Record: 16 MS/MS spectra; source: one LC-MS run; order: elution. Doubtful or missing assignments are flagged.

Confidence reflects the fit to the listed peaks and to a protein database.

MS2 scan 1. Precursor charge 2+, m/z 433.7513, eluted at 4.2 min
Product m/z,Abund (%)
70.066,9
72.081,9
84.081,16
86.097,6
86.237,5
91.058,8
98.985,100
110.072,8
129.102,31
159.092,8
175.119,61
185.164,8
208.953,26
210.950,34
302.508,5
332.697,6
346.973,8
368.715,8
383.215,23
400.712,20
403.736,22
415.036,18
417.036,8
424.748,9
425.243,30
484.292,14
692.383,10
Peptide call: KLNQHAR
Confidence: very weak, 25%
Fragment matches: 84.08 imm(K-NH3), 86.10 imm(L/I), 110.07 imm(H), 175.12 y1, 383.22 y3, 424.75 precursor-H2O^2+, 425.24 precursor-NH3^2+, 484.29 b4, 692.38 b6

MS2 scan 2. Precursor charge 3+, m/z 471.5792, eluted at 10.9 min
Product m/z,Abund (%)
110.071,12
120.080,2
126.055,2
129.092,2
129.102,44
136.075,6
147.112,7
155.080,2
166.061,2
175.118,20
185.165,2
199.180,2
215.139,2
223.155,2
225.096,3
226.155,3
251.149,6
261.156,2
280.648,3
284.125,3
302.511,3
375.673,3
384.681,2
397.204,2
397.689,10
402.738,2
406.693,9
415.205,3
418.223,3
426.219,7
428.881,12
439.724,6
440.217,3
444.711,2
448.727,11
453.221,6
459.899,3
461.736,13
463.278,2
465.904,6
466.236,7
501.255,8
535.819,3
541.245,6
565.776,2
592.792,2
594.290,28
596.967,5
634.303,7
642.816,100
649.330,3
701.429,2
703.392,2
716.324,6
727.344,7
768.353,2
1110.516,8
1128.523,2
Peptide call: KPGEIVNDRNDR
Confidence: very strong, 99%
Protein match: Protein DIS3 homolog (100114254, A0A7M7G3Q8) | Stretches of unproven order: V6-D8, R9-D11
Fragment matches: 155.08 int(PG), 175.12 y1, 226.16 b2, 280.65 y4^2+, 284.13 int(PGE), 397.20 int(PGEI), 418.22 b8-H2O^2+, 428.88 y11^3+, 444.71 y7^2+, 465.90 precursor-NH3^3+, 466.24 precursor-NH3^3+ isotope, 501.26 y8^2+, 565.78 y9^2+, 594.29 y10^2+, 634.30 y11-NH3^2+, 642.82 y11^2+

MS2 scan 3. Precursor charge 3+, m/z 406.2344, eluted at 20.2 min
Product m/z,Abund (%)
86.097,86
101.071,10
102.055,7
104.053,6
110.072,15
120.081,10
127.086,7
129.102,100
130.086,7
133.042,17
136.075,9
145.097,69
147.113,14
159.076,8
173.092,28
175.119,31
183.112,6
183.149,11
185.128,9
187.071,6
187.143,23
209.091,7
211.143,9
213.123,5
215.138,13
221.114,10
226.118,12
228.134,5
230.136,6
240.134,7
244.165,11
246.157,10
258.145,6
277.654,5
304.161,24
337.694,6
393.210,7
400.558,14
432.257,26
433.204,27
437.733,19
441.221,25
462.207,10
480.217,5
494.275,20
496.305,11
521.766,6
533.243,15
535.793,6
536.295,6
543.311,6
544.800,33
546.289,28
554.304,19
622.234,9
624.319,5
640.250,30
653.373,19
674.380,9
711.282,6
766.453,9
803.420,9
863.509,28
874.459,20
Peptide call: KTLAEKIEER
Confidence: very strong, 99%
Protein match: Eukaryotic translation initiation factor 3 subunit J (100122713, A0A7M7G7G8) | Stretches of unproven order: none
Fragment matches: 86.10 imm(L/I), 102.06 imm(E), 175.12 y1, 213.12 b2-NH3, 304.16 y2, 337.69 y5^2+, 393.21 y6-H2O^2+, 400.56 precursor-NH3^3+, 433.20 y3, 437.73 y7^2+, 494.28 y8^2+, 535.79 y9-H2O^2+, 536.30 y9-H2O^2+ isotope, 543.31 b5, 544.80 y9^2+, 546.29 y4, 674.38 y5, 803.42 y6, 874.46 y7

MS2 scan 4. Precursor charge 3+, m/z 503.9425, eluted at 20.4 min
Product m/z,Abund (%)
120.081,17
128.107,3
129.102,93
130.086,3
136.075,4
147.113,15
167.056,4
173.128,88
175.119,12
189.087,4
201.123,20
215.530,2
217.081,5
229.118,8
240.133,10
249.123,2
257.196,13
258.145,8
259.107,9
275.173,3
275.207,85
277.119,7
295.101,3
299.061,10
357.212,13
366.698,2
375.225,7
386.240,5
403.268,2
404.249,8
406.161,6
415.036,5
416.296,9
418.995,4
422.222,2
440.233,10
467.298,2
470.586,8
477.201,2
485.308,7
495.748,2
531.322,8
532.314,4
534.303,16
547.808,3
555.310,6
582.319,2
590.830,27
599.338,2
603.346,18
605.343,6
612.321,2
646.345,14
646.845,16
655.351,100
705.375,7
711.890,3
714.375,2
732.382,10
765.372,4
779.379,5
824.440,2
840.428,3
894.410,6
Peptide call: SIEALRGHDDKIR
Confidence: very strong, 99%
Protein match: Achaete scute target 1 (A0A7M7QZ20) | Stretches of unproven order: L5-R6, G7-H8, K11-I12
Fragment matches: 173.13 a2, 175.12 y1, 201.12 b2, 357.21 int(DKI), 416.30 y3, 531.32 y4, 555.31 y9^2+, 582.32 y10-NH3^2+, 590.83 y10^2+, 646.35 y5, 655.35 y11^2+, 711.89 y12^2+, 840.43 y7

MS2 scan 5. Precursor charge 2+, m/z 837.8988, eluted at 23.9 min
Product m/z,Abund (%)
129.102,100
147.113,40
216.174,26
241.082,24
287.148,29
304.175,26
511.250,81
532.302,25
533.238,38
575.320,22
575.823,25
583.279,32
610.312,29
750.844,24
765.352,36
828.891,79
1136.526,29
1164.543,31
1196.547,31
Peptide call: DRTQYTYHVYSNK
Confidence: strong, 90%
Protein match: Apolipophorins (100120378, A0A7M7G5E8) | Stretches of unproven order: D1-T6, Y7-H8, Y10-N12
Fragment matches: 129.10 y1-H2O, 147.11 y1, 511.25 y4, 533.24 b8^2+, 610.31 y5, 765.35 b6, 828.89 precursor-H2O^2+, 1164.54 b9

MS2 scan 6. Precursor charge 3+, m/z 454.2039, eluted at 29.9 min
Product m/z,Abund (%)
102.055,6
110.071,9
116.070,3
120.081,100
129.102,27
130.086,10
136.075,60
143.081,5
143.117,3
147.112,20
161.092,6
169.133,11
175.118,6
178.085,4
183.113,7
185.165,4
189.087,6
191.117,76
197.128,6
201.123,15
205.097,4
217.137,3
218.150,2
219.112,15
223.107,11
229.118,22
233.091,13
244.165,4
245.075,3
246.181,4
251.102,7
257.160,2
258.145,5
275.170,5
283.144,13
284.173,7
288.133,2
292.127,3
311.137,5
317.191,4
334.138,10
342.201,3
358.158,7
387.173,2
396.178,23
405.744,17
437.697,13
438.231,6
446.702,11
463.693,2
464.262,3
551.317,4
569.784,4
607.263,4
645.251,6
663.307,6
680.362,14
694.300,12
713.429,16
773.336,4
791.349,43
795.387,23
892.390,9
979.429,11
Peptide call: AFYSTPSC(cam)YHK
Confidence: very strong, 99%
Stretches of unproven order: A1-F2, C8-Y9
Fragment matches: 110.07 imm(H), 120.08 imm(F), 129.10 y1-H2O, 130.09 y1-NH3, 136.08 imm(Y), 147.11 y1, 161.09 int(ST-CO), 189.09 int(ST), 191.12 a2, 219.11 b2, 223.11 int(YS-CO), 233.09 int(YS-H2O), 251.10 int(YS), 283.14 int(FY-CO), 284.17 y2, 311.14 int(FY), 387.17 y6-H2O^2+, 396.18 y6^2+, 437.70 y7-H2O^2+, 446.70 y7^2+, 607.26 y4, 694.30 y5, 773.34 y6-H2O, 791.35 y6, 892.39 y7, 979.43 y8
Likely also present: LDELYQK [z=2] - 229.12 b2, 275.17 y2, 358.16 b3, 438.23 y3, 551.32 y4, 680.36 y5, 795.39 y6

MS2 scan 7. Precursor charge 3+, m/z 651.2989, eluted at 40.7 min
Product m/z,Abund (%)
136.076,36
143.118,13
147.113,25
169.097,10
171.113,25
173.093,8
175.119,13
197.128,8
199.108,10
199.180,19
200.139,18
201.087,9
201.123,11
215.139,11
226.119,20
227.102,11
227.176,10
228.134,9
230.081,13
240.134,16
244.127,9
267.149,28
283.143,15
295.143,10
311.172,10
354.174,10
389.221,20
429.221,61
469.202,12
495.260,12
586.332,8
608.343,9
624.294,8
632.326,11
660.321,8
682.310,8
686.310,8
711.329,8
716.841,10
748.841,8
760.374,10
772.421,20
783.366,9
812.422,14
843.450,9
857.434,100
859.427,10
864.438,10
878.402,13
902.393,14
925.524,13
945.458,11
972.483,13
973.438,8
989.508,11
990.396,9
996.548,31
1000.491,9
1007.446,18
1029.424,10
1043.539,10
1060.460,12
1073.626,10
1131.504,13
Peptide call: KFDEFQKDMTSQEYR
Confidence: strong, 85%
Stretches of unproven order: K1-E4, F5-K7, D8-M9, S11-Y14
Fragment matches: 136.08 imm(Y), 175.12 y1, 682.31 y5, 716.84 y11^2+, 783.37 y6, 1029.42 y8

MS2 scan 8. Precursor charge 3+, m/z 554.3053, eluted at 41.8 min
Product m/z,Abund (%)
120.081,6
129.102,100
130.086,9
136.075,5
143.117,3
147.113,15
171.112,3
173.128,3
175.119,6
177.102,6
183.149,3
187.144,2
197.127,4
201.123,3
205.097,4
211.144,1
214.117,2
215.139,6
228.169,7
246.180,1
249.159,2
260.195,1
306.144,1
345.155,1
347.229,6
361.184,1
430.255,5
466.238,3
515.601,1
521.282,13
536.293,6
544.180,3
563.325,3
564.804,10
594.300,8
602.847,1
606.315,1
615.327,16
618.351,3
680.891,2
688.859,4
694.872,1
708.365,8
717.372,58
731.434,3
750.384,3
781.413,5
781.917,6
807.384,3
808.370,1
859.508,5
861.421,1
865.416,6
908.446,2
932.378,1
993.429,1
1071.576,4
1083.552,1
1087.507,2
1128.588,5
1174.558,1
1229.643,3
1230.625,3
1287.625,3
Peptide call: VKGFTGPDQLRDSLK
Confidence: very strong, 99%
Protein match: Malate dehydrogenase (A0A7M7Q803) | Stretches of unproven order: P7-D8, R11-D12
Fragment matches: 120.08 imm(F), 129.10 y1-H2O, 130.09 y1-NH3, 147.11 y1, 173.13 int(SL-CO), 177.10 int(GF-CO), 201.12 int(SL), 205.10 int(GF), 211.14 b2-NH3, 228.17 b2, 260.20 y2, 306.14 int(GFT), 347.23 y3, 430.26 y7^2+, 521.28 y14^3+, 536.29 y9^2+, 564.80 y10^2+, 606.32 y11-H2O^2+, 615.33 y11^2+, 618.35 y5, 688.86 y12^2+, 708.37 y13-H2O^2+, 717.37 y13^2+, 731.43 y6, 781.41 y14^2+, 781.92 y14^2+ isotope, 859.51 y7, 1071.58 y9, 1128.59 y10, 1229.64 y11

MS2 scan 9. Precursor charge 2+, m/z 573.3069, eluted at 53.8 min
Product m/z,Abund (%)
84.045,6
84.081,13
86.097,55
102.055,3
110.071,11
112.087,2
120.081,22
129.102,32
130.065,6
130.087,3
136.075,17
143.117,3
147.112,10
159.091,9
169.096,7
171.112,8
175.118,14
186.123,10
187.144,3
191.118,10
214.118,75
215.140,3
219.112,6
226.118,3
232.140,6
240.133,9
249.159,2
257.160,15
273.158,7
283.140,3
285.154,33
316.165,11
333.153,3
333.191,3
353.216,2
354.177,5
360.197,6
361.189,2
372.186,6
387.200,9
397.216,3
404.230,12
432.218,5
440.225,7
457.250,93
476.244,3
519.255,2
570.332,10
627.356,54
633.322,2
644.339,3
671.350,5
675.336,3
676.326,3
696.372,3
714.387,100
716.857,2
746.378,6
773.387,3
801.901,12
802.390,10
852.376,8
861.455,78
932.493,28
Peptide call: GGVAFSGLPGAGR
Confidence: very strong, 99%
Stretches of unproven order: G1-V3, G10-A11
Fragment matches: 86.10 imm(L/I), 112.09 imm(R-NH3), 120.08 imm(F), 143.12 int(VA-CO), 171.11 int(VA), 175.12 y1, 186.12 a3, 191.12 int(AF-CO), 214.12 b3, 219.11 int(AF), 226.12 int(PGA), 232.14 y2, 257.16 a4, 283.14 int(PGAG), 285.15 b4, 360.20 y4, 404.23 a5, 432.22 b5, 440.23 y5-NH3, 457.25 y5, 519.26 b6, 570.33 y6, 627.36 y7, 671.35 b8-H2O, 696.37 y8-H2O, 714.39 y8, 861.46 y9, 932.49 y10

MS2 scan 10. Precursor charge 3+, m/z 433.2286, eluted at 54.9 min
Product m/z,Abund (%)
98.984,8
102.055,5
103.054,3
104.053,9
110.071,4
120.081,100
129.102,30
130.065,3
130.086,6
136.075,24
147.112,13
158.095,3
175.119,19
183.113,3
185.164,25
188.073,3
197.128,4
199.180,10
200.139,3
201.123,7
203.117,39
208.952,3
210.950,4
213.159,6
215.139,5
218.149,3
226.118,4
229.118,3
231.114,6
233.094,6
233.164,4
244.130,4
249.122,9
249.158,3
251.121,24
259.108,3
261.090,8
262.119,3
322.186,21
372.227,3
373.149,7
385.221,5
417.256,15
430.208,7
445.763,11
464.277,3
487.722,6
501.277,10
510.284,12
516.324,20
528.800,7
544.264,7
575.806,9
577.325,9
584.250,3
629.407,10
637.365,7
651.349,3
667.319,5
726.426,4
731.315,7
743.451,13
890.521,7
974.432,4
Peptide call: FMEFNLVNKR
Confidence: very strong, 99%
Protein match: Prefoldin subunit 3 (100117571, A0A7M7LIS5) | Stretches of unproven order: N8-K9
Fragment matches: 102.06 imm(E), 104.05 imm(M), 120.08 imm(F), 175.12 y1, 185.16 int(LV-CO), 213.16 int(LV), 233.09 int(ME-CO), 251.12 a2, 261.09 int(ME), 262.12 int(FN), 372.23 y6^2+, 417.26 y3, 445.76 y7^2+, 501.28 y8-H2O^2+, 510.28 y8^2+, 516.32 y4, 575.81 y9^2+, 629.41 y5, 726.43 y6-NH3, 743.45 y6, 890.52 y7

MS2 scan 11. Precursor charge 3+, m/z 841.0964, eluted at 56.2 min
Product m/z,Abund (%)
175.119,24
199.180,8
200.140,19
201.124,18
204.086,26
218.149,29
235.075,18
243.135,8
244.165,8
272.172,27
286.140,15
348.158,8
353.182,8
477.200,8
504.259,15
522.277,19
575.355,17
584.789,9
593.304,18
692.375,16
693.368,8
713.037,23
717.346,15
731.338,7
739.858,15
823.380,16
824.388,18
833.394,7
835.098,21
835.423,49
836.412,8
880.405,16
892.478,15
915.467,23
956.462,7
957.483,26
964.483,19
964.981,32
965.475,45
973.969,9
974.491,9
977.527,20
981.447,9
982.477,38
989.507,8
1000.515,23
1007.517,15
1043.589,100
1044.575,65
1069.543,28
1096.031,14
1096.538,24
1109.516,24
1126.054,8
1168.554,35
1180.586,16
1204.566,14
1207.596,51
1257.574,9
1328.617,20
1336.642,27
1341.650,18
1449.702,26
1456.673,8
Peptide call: EVGVHAVSVEYNGHPVNGTPFLAK
Confidence: strong, 90%
Stretches of unproven order: E1-G3, V4-H5, S8-E10, Y11-G13, P15-T19, P20-F21, A23-K24
Fragment matches: 200.14 y2-H2O, 201.12 a2, 218.15 y2, 286.14 b3, 504.26 b10^2+, 522.28 b5, 575.36 y5, 593.30 b6, 692.38 b7, 731.34 b14-NH3^2+, 739.86 b14^2+, 835.10 precursor-H2O^3+, 835.42 precursor-NH3^3+, 915.47 y17^2+, 964.98 y18^2+, 965.48 b19-NH3^2+, 973.97 b19^2+, 989.51 b10-H2O, 1000.52 y19^2+, 1007.52 b10, 1043.59 y10, 1096.03 b21^2+, 1096.54 b21^2+ isotope, 1341.65 b13

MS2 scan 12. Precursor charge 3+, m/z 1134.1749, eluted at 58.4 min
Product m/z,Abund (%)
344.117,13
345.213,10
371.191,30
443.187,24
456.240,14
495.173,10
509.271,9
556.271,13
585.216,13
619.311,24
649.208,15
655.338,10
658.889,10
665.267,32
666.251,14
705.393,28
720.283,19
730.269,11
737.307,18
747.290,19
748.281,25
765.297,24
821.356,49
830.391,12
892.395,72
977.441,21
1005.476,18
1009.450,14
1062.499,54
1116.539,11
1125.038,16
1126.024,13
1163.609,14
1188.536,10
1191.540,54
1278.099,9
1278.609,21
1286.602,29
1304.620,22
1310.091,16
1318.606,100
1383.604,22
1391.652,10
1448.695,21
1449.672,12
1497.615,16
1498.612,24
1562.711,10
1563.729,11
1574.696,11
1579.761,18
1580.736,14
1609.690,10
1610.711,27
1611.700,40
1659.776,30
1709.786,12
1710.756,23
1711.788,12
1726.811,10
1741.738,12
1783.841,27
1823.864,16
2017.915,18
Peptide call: YTDDNGVPTEKYPM(ox)NPNGSIEGIAGVC(cam)SADGR
Confidence: strong, 90%
Protein match: Phosphoribosylformylglycinamidine synthase (A0A7M7QV66) | Stretches of unproven order: Y1-D4, N5-V7, P8-Y12, P13-N15, N17-G18, G25-V26, C27-R32
Fragment matches: 371.19 int(EGIA), 495.17 b4, 619.31 int(PTEKY), 649.21 b6-NH3, 665.27 y6, 737.31 a7, 747.29 b7-H2O, 748.28 b7-NH3, 765.30 b7, 821.36 y8, 830.39 y17^2+, 892.40 y9, 1005.48 y10, 1009.45 y20^2+, 1062.50 y11, 1191.54 y12, 1286.60 y13-H2O, 1304.62 y13, 1310.09 b25-H2O^2+, 1318.61 y25^2+, 1383.60 b12, 1391.65 y14, 1562.71 y16, 1609.69 b14-H2O, 1610.71 y31-NH3^2+, 1659.78 y17, 1741.74 b15, 2017.92 y20

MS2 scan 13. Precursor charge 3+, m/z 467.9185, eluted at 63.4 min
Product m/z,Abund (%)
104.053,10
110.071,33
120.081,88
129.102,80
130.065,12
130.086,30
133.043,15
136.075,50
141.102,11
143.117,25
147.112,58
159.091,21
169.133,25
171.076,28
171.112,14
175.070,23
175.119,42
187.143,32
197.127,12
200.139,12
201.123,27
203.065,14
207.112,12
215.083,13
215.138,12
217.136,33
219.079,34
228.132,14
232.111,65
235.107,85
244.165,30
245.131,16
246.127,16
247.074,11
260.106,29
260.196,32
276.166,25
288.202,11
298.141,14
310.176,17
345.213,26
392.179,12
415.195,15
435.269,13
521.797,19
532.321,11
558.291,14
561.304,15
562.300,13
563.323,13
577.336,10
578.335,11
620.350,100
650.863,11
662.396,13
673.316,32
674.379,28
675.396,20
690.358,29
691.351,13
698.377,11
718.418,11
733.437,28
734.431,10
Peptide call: DMLGGLLNKDPTK
Confidence: strong, 90%
Protein match: non-specific serine/threonine protein kinase (100122383, A0A7M7GFK0) | Stretches of unproven order: D1-M2, G4-D10, P11-T12
Fragment matches: 104.05 imm(M), 129.10 y1-H2O, 130.09 y1-NH3, 147.11 y1, 219.08 a2, 247.07 b2, 345.21 y3, 521.80 y10^2+, 578.34 y11^2+

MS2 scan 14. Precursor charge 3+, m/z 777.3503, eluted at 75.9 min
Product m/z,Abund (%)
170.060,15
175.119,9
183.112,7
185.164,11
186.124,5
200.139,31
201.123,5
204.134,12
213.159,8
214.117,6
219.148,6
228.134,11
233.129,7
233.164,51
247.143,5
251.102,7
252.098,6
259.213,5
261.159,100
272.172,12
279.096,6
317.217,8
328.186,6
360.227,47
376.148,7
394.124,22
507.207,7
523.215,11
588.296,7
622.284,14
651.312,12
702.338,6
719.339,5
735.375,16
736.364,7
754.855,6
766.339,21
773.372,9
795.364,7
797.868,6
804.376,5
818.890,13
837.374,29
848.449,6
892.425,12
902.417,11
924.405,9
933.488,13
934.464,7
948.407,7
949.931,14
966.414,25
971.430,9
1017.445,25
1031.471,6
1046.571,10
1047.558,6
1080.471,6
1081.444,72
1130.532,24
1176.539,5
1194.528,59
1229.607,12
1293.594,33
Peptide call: NGPYDFGAAFDGDGDRNMIIGK
Confidence: strong, 90%
Protein match: phosphoglucomutase (alpha-D-glucose-1,6-bisphosphate-dependent) (100124235, A0A7M7LMW8) | Stretches of unproven order: N1-P3, G7-A8, F10-D11, G12-I19, G21-K22
Fragment matches: 186.12 y2-H2O, 204.13 y2, 252.10 b3-NH3, 317.22 y3, 588.30 y11^2+, 719.34 y13^2+, 754.86 y14^2+, 818.89 y16^2+, 892.43 y17^2+, 949.93 y18^2+, 1031.47 y19^2+

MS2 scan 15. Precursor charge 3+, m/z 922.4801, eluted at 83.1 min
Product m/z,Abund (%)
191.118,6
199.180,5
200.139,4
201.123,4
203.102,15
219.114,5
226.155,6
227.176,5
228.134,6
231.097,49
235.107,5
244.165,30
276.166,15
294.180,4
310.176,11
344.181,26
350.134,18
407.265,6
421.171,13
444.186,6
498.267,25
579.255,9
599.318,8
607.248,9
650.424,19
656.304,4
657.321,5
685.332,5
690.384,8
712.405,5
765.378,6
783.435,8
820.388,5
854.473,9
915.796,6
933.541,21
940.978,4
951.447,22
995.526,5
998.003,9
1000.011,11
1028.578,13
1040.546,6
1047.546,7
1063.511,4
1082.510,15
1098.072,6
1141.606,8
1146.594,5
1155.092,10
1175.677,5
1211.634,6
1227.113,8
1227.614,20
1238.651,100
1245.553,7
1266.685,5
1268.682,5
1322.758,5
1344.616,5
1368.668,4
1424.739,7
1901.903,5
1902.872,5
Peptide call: TEILNTVNWDAWFNKPGEPPVIPK
Confidence: very strong, 99%
Protein match: Leukotriene A(4) hydrolase (A0A7M7G9D0) | Stretches of unproven order: T1-E2, W9-W12, N14-K15, P16-E18, P19-I22, P23-K24
Fragment matches: 203.10 a2, 226.16 y2-H2O, 231.10 b2, 244.17 y2, 294.18 int(PPV), 344.18 b3, 407.27 int(PPVI), 650.42 y6, 933.54 y9, 940.98 y16^2+, 998.00 y17^2+, 1047.55 y18^2+, 1098.07 y19^2+, 1155.09 y20^2+, 1175.68 y11, 1211.63 y21^2+, 1322.76 y12

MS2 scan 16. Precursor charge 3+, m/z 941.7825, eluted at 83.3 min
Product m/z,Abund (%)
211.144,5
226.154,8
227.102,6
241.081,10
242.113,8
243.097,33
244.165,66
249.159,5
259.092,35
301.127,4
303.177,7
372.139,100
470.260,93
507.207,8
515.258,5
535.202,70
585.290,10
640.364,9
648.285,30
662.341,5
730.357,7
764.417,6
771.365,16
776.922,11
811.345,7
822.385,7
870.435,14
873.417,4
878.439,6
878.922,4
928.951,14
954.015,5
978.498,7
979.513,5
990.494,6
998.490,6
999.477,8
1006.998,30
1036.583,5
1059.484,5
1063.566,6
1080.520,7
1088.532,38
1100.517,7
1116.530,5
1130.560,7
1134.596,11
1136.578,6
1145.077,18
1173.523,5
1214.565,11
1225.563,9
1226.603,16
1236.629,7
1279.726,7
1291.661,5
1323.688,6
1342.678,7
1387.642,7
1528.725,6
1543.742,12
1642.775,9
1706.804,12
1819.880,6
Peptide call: (ac)-AEEYLYGVTLNGEKNTEVWDPEPK
Confidence: very strong, 99%
Stretches of unproven order: A1-E2, G12-E13, P21-E22, P23-K24
Fragment matches: 226.15 y2-H2O, 227.10 int(PE), 241.08 int(EE-H2O), 243.10 b2, 244.17 y2, 259.09 int(EE), 372.14 b3, 470.26 y4, 507.21 a4, 535.20 b4, 585.29 y5, 648.29 b5, 771.37 y6, 811.35 b6, 870.44 y7, 878.44 y15^2+, 928.95 y16^2+, 978.50 y17^2+, 998.49 y18-NH3^2+, 999.48 y8, 1007.00 y18^2+, 1088.53 y19^2+, 1100.52 y9, 1145.08 y20^2+, 1214.57 y10, 1226.60 y21^2+, 1342.68 y11, 1528.73 y13, 1642.78 y14, 1706.80 b15-NH3

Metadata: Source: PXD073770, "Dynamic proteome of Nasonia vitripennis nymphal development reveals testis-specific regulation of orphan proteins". Organism of origin: Nasonia vitripennis. Proteolysis was carried out with trypsin. The peptides were measured on Q Exactive HF.